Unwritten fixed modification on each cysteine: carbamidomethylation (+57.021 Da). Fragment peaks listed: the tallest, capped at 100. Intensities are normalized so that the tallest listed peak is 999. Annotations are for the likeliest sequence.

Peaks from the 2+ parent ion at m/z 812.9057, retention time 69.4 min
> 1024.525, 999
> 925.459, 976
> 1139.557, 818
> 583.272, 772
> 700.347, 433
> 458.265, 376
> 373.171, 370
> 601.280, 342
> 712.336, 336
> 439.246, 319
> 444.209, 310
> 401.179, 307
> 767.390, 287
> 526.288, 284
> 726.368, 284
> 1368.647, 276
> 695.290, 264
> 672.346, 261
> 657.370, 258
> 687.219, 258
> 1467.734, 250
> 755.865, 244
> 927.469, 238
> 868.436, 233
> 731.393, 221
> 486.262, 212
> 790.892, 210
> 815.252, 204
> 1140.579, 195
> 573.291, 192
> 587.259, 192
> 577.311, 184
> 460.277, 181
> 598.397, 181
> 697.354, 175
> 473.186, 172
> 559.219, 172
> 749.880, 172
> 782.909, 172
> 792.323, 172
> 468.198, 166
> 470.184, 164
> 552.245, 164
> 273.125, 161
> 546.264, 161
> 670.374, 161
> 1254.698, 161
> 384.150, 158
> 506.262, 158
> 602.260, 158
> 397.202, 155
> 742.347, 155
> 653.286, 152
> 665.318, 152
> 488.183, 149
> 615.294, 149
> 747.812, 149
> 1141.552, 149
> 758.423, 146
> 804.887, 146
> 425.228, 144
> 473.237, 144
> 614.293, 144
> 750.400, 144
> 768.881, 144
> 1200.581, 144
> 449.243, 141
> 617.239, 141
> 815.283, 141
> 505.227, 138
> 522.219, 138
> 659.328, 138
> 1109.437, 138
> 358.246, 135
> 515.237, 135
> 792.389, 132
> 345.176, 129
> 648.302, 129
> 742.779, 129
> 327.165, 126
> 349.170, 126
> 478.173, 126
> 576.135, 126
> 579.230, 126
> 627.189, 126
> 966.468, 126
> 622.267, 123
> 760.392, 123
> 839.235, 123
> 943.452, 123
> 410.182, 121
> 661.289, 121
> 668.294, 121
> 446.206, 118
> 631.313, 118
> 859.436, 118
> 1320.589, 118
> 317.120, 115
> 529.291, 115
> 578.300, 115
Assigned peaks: 349.170 y3+ +SDK, 583.272 y5+ +YA, 767.390 y7+ +AL, 868.436 y8+ +T, 925.459 y9+ +G, 1024.525 y10+ +V, 1139.557 y11+ +D, 373.171 b4+, 601.280 b6+ +ID, 700.347 b7+ +V, 345.176 a4+
Potential peptides:
1. TGVDIDVGTALYASDK: 0.99
Calculated mass: 1623.7992 Da | Error: -1.4 ppm | Explained intensity: 26% | Cleavages seen: 8 of 15 | Neutral mass: 1623.797 Da | Order not shown by the fragments: T1-D4, A10-L11, Y12-A13, S14-K16

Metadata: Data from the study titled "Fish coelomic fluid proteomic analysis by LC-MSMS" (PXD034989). For digestion, trypsin was used. The instrument in this experiment was timsTOF Pro.